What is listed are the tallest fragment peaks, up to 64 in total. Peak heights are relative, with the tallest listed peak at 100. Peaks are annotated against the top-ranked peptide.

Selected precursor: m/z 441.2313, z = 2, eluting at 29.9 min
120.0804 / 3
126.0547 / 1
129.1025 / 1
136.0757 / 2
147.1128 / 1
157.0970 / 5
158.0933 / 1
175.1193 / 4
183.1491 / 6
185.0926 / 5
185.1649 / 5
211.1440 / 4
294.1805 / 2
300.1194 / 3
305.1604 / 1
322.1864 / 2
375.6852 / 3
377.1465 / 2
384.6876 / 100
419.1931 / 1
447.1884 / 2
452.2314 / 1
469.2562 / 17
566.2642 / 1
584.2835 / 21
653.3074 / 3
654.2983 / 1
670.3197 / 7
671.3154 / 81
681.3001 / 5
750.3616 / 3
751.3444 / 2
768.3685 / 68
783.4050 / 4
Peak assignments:
175.1193: y1
322.1864: y2
469.2562: y3
584.2835: y4
671.3154: y5
768.3685: y6
384.6876: y6++
211.1440: b2
158.0933: y1-NH3
305.1604: y2-NH3
452.2314: y3-NH3
653.3074: y5-H2O
750.3616: y6-H2O
751.3444: y6-NH3
375.6852: y6-H2O++
183.1491: a2
157.0970: int PS-CO
185.0926: int PS
300.1194: int PSD
447.1884: int PSDF
120.0804: immonium F
Possible sequences: {"IPSDFFR": "almost certain"}
Modifications: none
Calculated mass: 880.4443 Da
Bonds covered: 6 of 6
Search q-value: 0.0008
Protein match: Transcription termination/antitermination protein NusA (nusA, F0RCH8)
Residues: 171-177
Organism: Cellulophaga lytica
Termini: one end was not made by the enzyme
Order not fixed by the main ion series: none

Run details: Organisms in this study: Cellulophaga lytica and Pseudosulfitobacter pseudonitzschiae. Conditions of this sample: material: cells from agar colonies; medium: RMAR agar (1.2% agar). The protein sample was treated with trypsin for digestion. Instrument: Orbitrap Exploris 480, HCD.